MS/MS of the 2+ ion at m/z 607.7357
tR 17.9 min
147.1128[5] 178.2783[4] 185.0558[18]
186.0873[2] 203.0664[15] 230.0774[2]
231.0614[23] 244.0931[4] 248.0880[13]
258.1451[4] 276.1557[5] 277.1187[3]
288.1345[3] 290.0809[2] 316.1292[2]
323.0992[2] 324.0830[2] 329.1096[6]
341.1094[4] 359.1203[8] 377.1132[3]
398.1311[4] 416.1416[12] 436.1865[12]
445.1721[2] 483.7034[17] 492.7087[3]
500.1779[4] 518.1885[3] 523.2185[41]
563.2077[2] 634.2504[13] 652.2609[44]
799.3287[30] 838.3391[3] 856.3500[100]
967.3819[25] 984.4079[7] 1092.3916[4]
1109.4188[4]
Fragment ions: 147.1128 y1 +K | 276.1557 y2 +E | 436.1865 y3 +C[Carbamidomethyl] | 523.2185 y4 +S | 652.2609 y5 +E | 799.3287 y6 +F | 856.3500 y7 +G | 984.4079 y8 +Q | 492.7087 y8++ | 231.0614 b2 +DD | 359.1203 b3 +Q | 416.1416 b4 +G | 563.2077 b5 +F | 258.1451 y2-H2O | 634.2504 y5-H2O | 838.3391 y7-H2O | 967.3819 y8-NH3 | 483.7034 y8-H2O++ | 341.1094 b3-H2O | 398.1311 b4-H2O | 203.0664 a2 | 186.0873 internal QG | 244.0931 internal DQ | 277.1187 internal FE | 290.0809 internal C[Carbamidomethyl]E | 377.1132 internal ESC[Carbamidomethyl]
Top candidate: DDQGFESC[Carbamidomethyl]EK, 99%
PTMs: carbamidomethylation on C8 | Calculated mass: 1213.4557 Da | Explained intensity: 85% | Cleavages seen: 8 of 9 | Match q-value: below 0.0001 | From protein: Little elongation complex subunit 2 (ICE2, Q659A1) | Location: 485-494 | Taxon: Homo sapiens | Precursor neutral mass: 1213.457 Da

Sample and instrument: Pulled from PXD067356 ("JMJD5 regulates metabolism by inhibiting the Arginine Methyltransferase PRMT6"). The study's record names Homo sapiens and Mus musculus. Recorded for this sample: genotype: JMJD5 wild type. The protein sample was treated with trypsin for digestion. Instrument: Orbitrap Fusion Lumos; fragmentation: HCD.